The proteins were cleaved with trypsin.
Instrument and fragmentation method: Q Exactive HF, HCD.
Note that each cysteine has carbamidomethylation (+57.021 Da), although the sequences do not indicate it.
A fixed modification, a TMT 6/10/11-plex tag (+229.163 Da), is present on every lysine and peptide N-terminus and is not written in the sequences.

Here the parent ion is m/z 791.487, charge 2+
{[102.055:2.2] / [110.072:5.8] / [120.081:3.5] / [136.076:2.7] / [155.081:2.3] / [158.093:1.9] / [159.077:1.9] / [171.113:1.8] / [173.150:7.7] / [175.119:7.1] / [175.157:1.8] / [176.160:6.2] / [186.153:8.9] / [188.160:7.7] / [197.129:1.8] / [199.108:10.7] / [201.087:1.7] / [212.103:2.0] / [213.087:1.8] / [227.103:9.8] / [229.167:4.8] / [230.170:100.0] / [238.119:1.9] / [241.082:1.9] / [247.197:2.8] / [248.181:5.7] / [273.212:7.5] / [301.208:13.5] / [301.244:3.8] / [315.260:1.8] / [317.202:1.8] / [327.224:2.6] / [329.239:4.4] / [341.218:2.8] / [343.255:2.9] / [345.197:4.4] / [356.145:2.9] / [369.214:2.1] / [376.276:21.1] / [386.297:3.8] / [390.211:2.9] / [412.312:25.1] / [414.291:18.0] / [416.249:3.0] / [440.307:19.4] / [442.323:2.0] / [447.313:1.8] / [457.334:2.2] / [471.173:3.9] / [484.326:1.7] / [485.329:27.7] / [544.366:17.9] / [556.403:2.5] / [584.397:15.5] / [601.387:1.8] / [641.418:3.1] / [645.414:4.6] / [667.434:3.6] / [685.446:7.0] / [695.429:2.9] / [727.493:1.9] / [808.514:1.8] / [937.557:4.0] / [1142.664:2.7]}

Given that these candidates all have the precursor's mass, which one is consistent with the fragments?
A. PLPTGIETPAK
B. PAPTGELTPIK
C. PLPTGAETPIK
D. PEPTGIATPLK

A - PLPTGIETPAK.

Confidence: firm
Fragment assignments: 230.170 (cleaved tag); 412.312 (a2); 376.276 (y1); 440.307 (b2); 544.366 (y3); 645.414 (y4); 937.557 (b7); 667.434 (a5); 695.429 (b5); 1142.664 (y9); 327.224 (b1); 102.055 (imm E); 369.214 (internal-LPTG); 447.313 (y2); 808.514 (b6)